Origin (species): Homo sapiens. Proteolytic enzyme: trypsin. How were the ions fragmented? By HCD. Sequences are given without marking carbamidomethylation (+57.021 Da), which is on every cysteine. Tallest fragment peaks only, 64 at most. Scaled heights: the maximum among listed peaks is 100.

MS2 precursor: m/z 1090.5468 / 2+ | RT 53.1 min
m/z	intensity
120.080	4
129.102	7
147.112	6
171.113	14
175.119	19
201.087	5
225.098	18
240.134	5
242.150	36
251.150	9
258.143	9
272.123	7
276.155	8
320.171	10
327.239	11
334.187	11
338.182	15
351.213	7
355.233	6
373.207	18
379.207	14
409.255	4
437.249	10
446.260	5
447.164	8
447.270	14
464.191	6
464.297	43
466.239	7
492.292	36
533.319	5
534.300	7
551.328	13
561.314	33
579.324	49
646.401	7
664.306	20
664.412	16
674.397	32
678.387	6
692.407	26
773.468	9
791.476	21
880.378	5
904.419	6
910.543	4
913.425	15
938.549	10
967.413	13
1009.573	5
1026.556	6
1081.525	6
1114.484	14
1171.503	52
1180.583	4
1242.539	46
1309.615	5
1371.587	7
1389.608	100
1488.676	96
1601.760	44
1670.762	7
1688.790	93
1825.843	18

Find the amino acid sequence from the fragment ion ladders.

The precursor is at m/z 1090.5468, its charge is 2+, and its neutral mass is 2179.079 Da.

y ladder from the C-terminus, baseline water + proton = 19.018:
y1 175.119: +156.101 = R
y3 464.191: +289.072 = a mass that would fit C(+57.02) + E
y5 664.306: +200.115 = a mass that would fit L/I + S, or T + V
y7 880.378: +216.072 = a mass that would fit D + T, or E + S
y8 967.413: +87.035 = S
y9 1114.484: +147.071 = F
y10 1171.503: +57.019 = G
y11 1242.539: +71.036 = A
y12 1389.608: +147.069 = F
y13 1488.676: +99.068 = V
y14 1601.760: +113.084 = L/I
y15 1688.790: +87.030 = S
y16 1825.843: +137.053 = H
MH+ exceeds the last y ion by 354.24, corresponding to an unread stretch

Here is the b series, read from the N-terminus and starting from a proton (1.007):
b2 171.113: +170.106 = a mass that would fit A + V, or G + L/I
b3 242.150: +71.037 = A
b4 355.233: +113.083 = L/I
b5 492.292: +137.059 = H
b6 579.324: +87.032 = S
b7 692.407: +113.083 = L/I
b8 791.476: +99.069 = V
b9 938.549: +147.073 = F
b10 1009.573: +71.024 = A

Combined: <gap 170.106>ALHSLVFAGFS<gap 216.072><gap 200.115><gap 289.072>R. These steps give only the mass of each gap. Read L as L or I.

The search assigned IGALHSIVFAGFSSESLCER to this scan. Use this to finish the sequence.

Gap 170.106 -> IG (170.106)
Gap 216.072 -> SE (216.075)
Gap 200.115 -> SL (200.116)
Gap 289.072 -> C(cam)E (289.073)
Calculated mass 2179.073 Da; observed 2179.079 Da.

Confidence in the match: very high
Peak identities:
ion	m/z
imm(F)	120.080
b2	171.113
y1	175.119
int. HS	225.098
b3	242.150
int. LH	251.150
int. LHS-H2O	320.171
a4	327.239
int. LHS	338.182
b4	355.233
int. GALH	379.207
int. HSIV	437.249
y3-NH3	447.164
y3	464.191
a5	464.297
b5	492.292
a6	551.328
b6-H2O	561.314
b6	579.324
y5	664.306
a7	664.412
b7-H2O	674.397
b7	692.407
b8-H2O	773.468
b8	791.476
y7	880.378
y16-H2O++	904.419
a9	910.543
y16++	913.425
b9	938.549
y8	967.413
b10	1009.573
y9	1114.484
y10	1171.503
y11	1242.539
y12-H2O	1371.587
y12	1389.608
y13	1488.676
y14	1601.760
y15	1688.790
y16	1825.843